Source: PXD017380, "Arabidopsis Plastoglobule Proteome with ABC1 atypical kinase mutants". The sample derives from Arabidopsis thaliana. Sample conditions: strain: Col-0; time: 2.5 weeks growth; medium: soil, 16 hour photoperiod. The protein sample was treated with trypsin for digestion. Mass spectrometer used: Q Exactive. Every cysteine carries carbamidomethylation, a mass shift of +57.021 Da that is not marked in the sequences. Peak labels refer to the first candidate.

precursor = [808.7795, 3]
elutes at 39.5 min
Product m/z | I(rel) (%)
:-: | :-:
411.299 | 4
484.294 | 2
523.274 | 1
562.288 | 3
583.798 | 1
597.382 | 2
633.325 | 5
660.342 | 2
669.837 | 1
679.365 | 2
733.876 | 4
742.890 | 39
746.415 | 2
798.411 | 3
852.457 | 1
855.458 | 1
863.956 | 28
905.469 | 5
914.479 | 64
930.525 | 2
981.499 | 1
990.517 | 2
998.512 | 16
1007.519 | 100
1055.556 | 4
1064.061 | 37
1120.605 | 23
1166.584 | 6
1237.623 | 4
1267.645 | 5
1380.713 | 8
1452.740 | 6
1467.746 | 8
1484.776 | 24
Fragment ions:
y5: 562.288
y6: 633.325
y7: 746.415
y9: 930.525
y14: 1484.776
y14^2: 742.890
y16^2: 863.956
y17^2: 914.479
y18^2: 1007.519
y19^2: 1064.061
y20^2: 1120.605
b4: 411.299
b5: 597.382
y14-17: 1467.746
y15-18^2: 798.411
y17-18^2: 905.469
y18-18^2: 998.512
y19-17^2: 1055.556
Sequence: AILLWTLEPGERDALLANEATK (firm)
Modified residues: none
Chemical formula: C109H178N28O34
Mass error: +4.4 ppm
Bond coverage: 10 of 21
Protein: Annexin D1 (ANN1, Q9SYT0)
Residues the ladder does not order: A1-I2, L7-E8, P9-D13, A14-L15, N18-K22